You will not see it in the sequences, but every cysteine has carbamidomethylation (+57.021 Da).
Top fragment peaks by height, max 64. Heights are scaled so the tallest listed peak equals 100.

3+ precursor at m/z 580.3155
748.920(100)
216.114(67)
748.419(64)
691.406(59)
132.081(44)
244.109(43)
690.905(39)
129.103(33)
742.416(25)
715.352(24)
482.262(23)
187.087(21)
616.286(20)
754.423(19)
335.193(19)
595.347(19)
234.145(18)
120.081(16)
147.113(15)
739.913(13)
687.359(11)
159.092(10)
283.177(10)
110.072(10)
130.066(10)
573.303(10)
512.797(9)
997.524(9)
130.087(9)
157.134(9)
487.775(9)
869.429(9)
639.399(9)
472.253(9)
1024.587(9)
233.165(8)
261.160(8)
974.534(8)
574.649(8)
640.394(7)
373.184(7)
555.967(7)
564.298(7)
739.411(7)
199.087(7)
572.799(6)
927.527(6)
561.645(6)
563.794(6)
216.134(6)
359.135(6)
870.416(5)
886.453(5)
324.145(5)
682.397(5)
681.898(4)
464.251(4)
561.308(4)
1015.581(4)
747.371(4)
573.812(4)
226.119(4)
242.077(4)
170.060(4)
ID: GWDTRVPGKFLFTSK [0.99]
PTMs: none; Elemental formula: C82H123N21O21; Theoretical neutral mass: 1737.9202 Da; Error: +2.5 ppm; Matched intensity: 77%; Bonds covered: 13 of 14; Protein: Diphthine methyltransferase (DPH7, Q9BTV6); Position in protein: 222-236; Observed mass: 1737.925 Da; Order taken from the database: T4-R5
What each peak is:
m/z 147.113: y1
m/z 234.145: y2
m/z 335.193: y3
m/z 482.262: y4
m/z 595.347: y5
m/z 742.416: y6
m/z 927.527: y8
m/z 1024.587: y9
m/z 512.797: y9^2
m/z 690.905: y12^2
m/z 748.419: y13^2
m/z 561.308: y14^3
m/z 244.109: b2
m/z 359.135: b3
m/z 616.286: b5
m/z 715.352: b6
m/z 869.429: b8
m/z 997.524: b9
m/z 572.799: b10^2
m/z 129.103: y1-H2O
m/z 130.087: y1-NH3
m/z 216.134: y2-H2O
m/z 464.251: y4-H2O
m/z 681.898: y12-H2O^2
m/z 682.397: y12-NH3^2
m/z 739.411: y13-H2O^2
m/z 739.913: y13-NH3^2
m/z 563.794: b10-H2O^2
m/z 216.114: a2
m/z 687.359: a6
m/z 233.165: FL-CO internal
m/z 261.160: FL internal
m/z 283.177: PGK internal
m/z 373.184: DTR internal
m/z 472.253: DTRV internal
m/z 120.081: Imm-F
m/z 561.645: y14^3 isotope
m/z 564.298: b10-H2O^2 isotope
m/z 691.406: y12^2 isotope
m/z 748.920: y13^2 isotope

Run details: The sample was obtained from Homo sapiens. The sample was digested using trypsin. The fragmentation method was HCD.